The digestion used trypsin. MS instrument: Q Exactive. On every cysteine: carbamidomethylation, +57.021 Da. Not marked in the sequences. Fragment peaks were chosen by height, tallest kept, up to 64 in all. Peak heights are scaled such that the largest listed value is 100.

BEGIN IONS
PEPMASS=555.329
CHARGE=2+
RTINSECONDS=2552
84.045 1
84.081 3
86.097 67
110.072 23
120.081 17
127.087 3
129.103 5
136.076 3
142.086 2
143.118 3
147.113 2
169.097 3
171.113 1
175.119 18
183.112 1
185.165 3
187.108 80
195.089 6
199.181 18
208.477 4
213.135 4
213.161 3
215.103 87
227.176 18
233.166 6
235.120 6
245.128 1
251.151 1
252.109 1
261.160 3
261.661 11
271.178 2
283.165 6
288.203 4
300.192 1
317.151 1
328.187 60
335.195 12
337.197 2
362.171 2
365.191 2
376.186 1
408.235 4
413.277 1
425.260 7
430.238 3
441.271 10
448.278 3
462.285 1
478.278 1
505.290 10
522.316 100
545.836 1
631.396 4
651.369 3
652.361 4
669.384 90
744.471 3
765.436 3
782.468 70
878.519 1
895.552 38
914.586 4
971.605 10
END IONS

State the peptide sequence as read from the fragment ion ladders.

Neutral mass 1108.643 Da (precursor m/z 555.329, 2+).

The y ions, taken from the C-terminus, build up from water plus a proton (19.018):
y1 175.119: +156.101 = R
y2 288.203: +113.084 = L/I
y3 425.260: +137.057 = H
y4 522.316: +97.056 = P
y5 669.384: +147.068 = F
y6 782.468: +113.084 = L/I
y7 895.552: +113.084 = L/I
Difference between MH+ and the last y ion: 214.10 = maybe D + V; order not shown

The b ions, taken from the N-terminus, build up from a proton (1.007):
b2 215.103: +214.096 = maybe D + V; order not shown
b3 328.187: +113.084 = L/I
b4 441.271: +113.084 = L/I

Reading, N- to C-terminus: <214.096>LLFPHLR (unresolved stretches are given as masses). Each L may be isoleucine.

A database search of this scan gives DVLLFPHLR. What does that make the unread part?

Gap 214.096 -> DV (214.095)
Its calculated mass is 1108.639 Da, and the precursor gives 1108.643.

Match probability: 0.99
Assigned peaks:
m/z 175.12: y1
m/z 288.20: y2
m/z 425.26: y3
m/z 522.32: y4
m/z 261.66: y4^2
m/z 669.38: y5
m/z 335.20: y5^2
m/z 782.47: y6
m/z 895.55: y7
m/z 448.28: y7^2
m/z 215.10: b2
m/z 328.19: b3
m/z 441.27: b4
m/z 271.18: y2-NH3
m/z 408.24: y3-NH3
m/z 505.29: y4-NH3
m/z 652.36: y5-NH3
m/z 765.44: y6-NH3
m/z 878.52: y7-NH3
m/z 187.11: a2
m/z 300.19: a3
m/z 413.28: a4
m/z 185.17: internal VL-CO
m/z 199.18: internal LL-CO
m/z 213.16: internal VL
m/z 227.18: internal LL
m/z 233.17: internal LF-CO
m/z 235.12: internal PH
m/z 245.13: internal FP
m/z 251.15: internal HL
m/z 261.16: internal LF
m/z 86.10: L/I immonium
m/z 110.07: H immonium
m/z 120.08: F immonium
Likely interfering peptide: HGGILPFVLR [z=2] - b2 195.09, b3 252.11, b4 365.19, b5 478.28, y5 631.40, y8 914.59, y9 971.61